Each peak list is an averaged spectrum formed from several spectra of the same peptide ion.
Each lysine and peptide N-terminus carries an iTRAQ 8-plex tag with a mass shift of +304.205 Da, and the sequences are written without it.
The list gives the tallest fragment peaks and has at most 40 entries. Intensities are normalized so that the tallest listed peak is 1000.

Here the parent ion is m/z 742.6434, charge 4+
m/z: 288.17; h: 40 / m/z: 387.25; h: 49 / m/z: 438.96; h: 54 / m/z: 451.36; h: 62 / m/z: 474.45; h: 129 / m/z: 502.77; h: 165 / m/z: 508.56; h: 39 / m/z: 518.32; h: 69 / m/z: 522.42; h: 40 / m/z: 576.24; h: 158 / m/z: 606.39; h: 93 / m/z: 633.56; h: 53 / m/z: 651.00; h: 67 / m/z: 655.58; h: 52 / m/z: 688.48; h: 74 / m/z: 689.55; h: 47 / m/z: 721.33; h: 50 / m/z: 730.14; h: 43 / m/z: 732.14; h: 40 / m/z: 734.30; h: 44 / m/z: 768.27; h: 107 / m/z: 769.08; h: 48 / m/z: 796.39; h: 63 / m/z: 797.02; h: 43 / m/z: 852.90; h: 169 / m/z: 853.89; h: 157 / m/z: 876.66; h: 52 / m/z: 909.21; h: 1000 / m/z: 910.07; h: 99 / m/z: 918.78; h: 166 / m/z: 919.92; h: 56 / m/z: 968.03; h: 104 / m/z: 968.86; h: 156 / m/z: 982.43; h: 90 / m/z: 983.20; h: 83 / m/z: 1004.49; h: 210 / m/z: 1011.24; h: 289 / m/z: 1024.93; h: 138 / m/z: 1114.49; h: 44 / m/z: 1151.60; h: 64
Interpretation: SIDGGAAAGFPESPEAAAEAGLVSGK, probability 90%
PTMs: only the fixed ones
Formula: C115[13C]14H207N33[15N]2O44
Share of listed intensity explained: 50%
Cleavages seen: 6 of 25
Source protein: Phospholipase D alpha 1 (PLDALPHA1, Q38882)
Location: 469-494
Protein's organism: Arabidopsis thaliana
Ions assigned: 451.36 [y1]; 909.21 [y16²⁺]; 982.43 [y17²⁺]; 1011.24 [y18²⁺]; 734.30 [b5]; 876.66 [b7]; 474.45 [b8²⁺]; 1004.49 [b9]; 502.77 [b9²⁺]; 1151.60 [b10]; 576.24 [b10²⁺]

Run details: Taxonomy: Arabidopsis thaliana. Note that fragmentation was by CID. Low-resolution MS/MS; allow 0.5 m/z on fragment masses.